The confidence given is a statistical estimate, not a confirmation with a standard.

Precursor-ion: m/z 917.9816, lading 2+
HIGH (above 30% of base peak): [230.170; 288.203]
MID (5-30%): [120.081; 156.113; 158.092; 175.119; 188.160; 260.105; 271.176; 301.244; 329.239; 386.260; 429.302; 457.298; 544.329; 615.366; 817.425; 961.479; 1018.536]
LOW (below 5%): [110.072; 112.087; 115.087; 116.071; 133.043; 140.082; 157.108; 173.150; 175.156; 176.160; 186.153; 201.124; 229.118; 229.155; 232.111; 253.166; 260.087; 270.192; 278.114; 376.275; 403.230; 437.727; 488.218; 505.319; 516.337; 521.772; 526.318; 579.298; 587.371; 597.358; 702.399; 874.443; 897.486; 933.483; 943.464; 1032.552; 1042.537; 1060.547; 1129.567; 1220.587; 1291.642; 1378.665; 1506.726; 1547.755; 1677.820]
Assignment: (+229.16)-VGASASDGSVC(+57.02)VLDLR 99%
Formula: C73[13C]4H132N21[15N]O27S
Calculated monoisotopic mass: 1833.9458 Da
Error: +1.6 ppm
Matched intensity: 86%
Neutral mass: 1833.949 Da
Residues whose order the peaks leave open: V12-L13
Fragment annotation: {"112.087": "imm(R-NH3)", "133.043": "imm(C(cam))", "157.108": "y1-H2O", "158.092": "y1-NH3", "175.119": "y1", "201.124": "int. LD-CO", "229.118": "int. LD", "230.170": "cleaved tag", "232.111": "int. VC(+57.02)-CO", "260.087": "int. SDG", "260.105": "int. VC(+57.02)", "270.192": "y2-H2O", "271.176": "y2-NH3", "288.203": "y2", "301.244": "a1", "329.239": "b1", "386.260": "b2", "403.230": "y3", "429.302": "a3", "457.298": "b3", "488.218": "int. C(+57.02)VLD", "516.337": "a4", "526.318": "b4-H2O", "544.329": "b4", "587.371": "a5", "597.358": "b5-H2O", "615.366": "b5", "702.399": "b6", "817.425": "b7", "874.443": "b8", "933.483": "a9", "943.464": "b9-H2O", "961.479": "b9", "1018.536": "y9", "1032.552": "a10", "1042.537": "b10-H2O", "1060.547": "b10", "1220.587": "b11", "1291.642": "y12", "1378.665": "y13", "1506.726": "y15", "1547.755": "b14"}

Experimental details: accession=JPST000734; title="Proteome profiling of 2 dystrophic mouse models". Species sampled: Mus musculus. Experimental condition: strain: C57BL/6 background; material: tibialis anterior muscle; health: mixed: healthy and Duchenne muscular dystrophy models; time: 16 weeks of age; multiplexed genotypes: wild type, mdx, mdx52 (3 mice each); fraction: IEF fraction 20. The proteins underwent trypsin digestion. Measured on Q Exactive (HCD).